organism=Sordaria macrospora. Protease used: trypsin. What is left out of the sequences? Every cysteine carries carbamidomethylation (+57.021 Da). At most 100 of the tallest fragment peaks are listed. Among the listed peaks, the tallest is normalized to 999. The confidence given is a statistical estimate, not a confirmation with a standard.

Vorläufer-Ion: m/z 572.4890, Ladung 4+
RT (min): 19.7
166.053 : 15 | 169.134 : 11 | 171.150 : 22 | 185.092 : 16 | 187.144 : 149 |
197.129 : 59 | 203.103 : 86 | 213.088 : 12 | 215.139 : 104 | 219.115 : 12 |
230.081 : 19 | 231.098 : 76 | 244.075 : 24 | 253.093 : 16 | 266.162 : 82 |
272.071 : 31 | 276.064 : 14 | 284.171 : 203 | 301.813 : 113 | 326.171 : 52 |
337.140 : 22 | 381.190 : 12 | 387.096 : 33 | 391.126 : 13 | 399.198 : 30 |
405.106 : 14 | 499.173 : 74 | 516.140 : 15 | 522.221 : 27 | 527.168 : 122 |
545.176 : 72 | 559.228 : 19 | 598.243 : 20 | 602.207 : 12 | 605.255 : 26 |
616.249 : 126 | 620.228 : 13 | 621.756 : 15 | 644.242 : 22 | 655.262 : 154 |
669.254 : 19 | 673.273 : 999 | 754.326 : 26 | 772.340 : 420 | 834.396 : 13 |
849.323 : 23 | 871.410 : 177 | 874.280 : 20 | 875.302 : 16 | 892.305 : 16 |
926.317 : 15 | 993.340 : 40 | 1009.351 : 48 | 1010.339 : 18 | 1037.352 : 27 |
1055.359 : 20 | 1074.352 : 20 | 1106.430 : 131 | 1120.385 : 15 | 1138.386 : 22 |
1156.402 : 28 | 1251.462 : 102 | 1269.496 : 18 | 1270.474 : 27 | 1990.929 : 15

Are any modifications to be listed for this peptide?
Yes (oxidation on M11).

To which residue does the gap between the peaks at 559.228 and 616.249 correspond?
The interval measures 57.021 and matches glycine (G), residue mass 57.021.

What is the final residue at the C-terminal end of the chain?
K, that is, lysine.

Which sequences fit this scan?
LTECDEKDDYM(ox)VVGGCDHK
Assignment confidence: 99%

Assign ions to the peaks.
a2 at 187.144, b2-H2O at 197.129, internal TE-CO at 203.103, internal TE-H2O at 213.088, b2 at 215.139, internal TE at 231.098, internal DH at 253.093, y2-H2O at 266.162, internal CD at 276.064, y2 at 284.171, b3-H2O at 326.171, y6^2+ at 337.140, y3-H2O at 381.190, internal ECD-H2O at 387.096, internal TEC at 391.126, y3 at 399.198, internal ECD at 405.106, internal KDDY at 522.221, y4 at 559.228, y5-H2O at 598.243, y5 at 616.249, y6-H2O at 655.262, y6 at 673.273, y7-H2O at 754.326, y7 at 772.340, y8 at 871.410, b9 at 1106.430, b10 at 1269.496